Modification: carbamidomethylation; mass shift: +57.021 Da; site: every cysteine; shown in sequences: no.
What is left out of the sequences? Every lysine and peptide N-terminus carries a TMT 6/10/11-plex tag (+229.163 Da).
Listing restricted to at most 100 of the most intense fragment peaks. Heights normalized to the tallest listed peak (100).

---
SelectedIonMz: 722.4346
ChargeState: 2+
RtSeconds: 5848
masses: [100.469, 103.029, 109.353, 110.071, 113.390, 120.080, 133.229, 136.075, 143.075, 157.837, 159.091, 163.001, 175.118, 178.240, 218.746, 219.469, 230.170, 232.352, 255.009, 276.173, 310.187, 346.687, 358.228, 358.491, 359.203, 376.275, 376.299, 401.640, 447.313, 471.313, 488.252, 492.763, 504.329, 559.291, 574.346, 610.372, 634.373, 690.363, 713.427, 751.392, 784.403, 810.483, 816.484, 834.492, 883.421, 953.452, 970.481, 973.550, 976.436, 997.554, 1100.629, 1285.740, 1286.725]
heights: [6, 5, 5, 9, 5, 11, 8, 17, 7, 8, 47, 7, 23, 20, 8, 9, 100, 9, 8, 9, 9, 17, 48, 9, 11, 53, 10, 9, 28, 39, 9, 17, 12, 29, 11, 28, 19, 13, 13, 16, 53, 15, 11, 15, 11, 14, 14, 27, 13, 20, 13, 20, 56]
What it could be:
- QLYSIYAK (prob. 99%)
PTMs: only the fixed ones
Chemical formula: C63[13C]8H112N12[15N]2O17
Error: +0.5 ppm
Share of listed intensity explained: 43%
Bond coverage: 6 of 7
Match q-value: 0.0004
Source protein: ATP-dependent Clp protease proteolytic subunit (CLPP, A0ABI8ASE6)
Order not fixed by the main ion series: S4-I5
Annotated peaks: immonium Y at 136.075; cleaved tag at 230.170; b1 at 358.228; y1 at 376.275; y2 at 447.313; b2 at 471.313; y3 at 610.372; b3 at 634.373; precursor-18^2 at 713.427; y5 at 810.483; b5-18 at 816.484; b5 at 834.492; y6 at 973.550; b6 at 997.554

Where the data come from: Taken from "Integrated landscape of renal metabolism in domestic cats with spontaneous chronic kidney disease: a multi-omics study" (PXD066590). Sample species: Felis catus. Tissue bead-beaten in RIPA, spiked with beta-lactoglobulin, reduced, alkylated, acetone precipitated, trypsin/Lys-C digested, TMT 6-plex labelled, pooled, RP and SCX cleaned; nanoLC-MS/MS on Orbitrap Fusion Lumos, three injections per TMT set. The peptides result from digestion with trypsin. The experiment used Orbitrap Fusion Lumos as its mass spectrometer.